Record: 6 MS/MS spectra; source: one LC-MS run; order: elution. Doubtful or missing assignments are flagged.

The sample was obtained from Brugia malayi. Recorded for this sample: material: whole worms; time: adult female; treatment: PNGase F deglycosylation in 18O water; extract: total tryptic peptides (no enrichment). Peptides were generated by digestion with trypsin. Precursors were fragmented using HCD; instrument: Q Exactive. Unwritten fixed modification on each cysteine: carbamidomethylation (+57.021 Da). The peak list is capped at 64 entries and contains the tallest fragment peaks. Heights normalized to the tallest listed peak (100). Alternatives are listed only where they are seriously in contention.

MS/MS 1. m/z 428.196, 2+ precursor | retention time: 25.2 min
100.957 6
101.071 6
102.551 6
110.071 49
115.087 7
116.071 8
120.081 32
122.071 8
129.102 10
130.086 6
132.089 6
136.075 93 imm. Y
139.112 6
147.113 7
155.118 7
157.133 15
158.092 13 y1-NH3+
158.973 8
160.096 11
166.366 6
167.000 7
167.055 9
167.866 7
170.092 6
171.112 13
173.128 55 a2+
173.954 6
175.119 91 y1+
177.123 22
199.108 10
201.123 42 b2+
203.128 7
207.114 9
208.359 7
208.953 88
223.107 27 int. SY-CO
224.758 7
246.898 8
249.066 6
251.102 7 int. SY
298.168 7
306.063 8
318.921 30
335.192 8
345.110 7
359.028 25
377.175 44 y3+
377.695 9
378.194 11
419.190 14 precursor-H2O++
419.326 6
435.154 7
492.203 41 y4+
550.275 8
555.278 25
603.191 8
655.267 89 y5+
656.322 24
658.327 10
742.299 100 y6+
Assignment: LSYDSDR
Estimated confidence: 85%
Other possibilities: none close
Mods: none; Explained intensity: 50%; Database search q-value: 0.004; Source protein: Uncharacterized protein (Bm8311, A0A4E9FU67); Species: Brugia malayi

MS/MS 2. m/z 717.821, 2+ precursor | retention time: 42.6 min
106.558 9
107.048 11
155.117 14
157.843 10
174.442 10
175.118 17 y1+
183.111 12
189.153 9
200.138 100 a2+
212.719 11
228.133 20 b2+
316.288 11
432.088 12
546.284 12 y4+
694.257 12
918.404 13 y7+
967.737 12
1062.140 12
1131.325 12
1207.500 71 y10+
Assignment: NISSDEQDIEER
Estimated confidence: 85%
Other possibilities: none close
Mods: none; Explained intensity: 60%; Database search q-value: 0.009

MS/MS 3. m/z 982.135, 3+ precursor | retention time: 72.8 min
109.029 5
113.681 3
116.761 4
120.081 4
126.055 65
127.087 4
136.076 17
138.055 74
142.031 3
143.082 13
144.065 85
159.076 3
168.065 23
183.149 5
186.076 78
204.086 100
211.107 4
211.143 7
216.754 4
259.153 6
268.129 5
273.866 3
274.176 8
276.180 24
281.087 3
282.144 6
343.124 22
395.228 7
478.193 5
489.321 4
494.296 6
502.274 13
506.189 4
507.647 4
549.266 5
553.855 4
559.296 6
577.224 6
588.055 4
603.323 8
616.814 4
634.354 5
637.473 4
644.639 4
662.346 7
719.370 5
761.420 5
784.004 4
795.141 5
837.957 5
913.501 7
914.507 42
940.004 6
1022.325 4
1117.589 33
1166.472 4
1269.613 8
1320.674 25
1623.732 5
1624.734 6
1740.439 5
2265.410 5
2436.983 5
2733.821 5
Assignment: none found

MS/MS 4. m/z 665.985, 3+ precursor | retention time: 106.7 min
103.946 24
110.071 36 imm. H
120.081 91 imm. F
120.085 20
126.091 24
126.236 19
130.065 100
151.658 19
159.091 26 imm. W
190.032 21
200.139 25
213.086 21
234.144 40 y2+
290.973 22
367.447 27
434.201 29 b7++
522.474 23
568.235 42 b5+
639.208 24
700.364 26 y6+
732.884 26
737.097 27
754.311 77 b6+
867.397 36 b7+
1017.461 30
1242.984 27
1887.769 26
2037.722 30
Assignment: HSDLDWLIDNSGVFYSK
Estimated confidence: 90%
Other possibilities: none close
Mods: none; Explained intensity: 43%; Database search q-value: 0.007; Source protein: Prolyl endopeptidase (Bm9037, A0A0J9XPQ6); Species: Brugia malayi

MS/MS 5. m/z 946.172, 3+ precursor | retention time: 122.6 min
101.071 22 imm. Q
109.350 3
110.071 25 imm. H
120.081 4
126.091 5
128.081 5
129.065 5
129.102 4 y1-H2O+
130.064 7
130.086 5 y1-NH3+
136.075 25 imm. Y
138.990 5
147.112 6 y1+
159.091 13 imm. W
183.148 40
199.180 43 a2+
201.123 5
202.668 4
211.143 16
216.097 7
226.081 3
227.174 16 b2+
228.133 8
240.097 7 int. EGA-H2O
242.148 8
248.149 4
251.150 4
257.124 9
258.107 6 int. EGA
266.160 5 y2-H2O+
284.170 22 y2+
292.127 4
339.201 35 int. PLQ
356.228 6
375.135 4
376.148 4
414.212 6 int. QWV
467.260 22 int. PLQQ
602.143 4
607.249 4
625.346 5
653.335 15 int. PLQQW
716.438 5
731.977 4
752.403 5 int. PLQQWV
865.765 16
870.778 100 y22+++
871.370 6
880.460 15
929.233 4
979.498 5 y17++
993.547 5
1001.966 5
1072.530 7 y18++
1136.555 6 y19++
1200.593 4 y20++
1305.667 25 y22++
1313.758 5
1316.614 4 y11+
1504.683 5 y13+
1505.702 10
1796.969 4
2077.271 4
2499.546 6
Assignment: LIPLQQWVQLISTNEGAEYQQLHK
Estimated confidence: 90%
Other possibilities: none close
Mods: none; Explained intensity: 63%; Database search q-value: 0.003; Source protein: Fatty acid synthase (Bm2014, A0A4E9F532); Species: Brugia malayi

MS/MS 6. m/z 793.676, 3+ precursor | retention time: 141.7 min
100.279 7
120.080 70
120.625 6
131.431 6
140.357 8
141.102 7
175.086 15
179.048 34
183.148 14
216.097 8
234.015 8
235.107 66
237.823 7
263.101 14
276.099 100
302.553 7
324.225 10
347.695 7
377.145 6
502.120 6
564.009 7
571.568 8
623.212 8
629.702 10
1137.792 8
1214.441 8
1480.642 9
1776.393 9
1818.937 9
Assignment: none found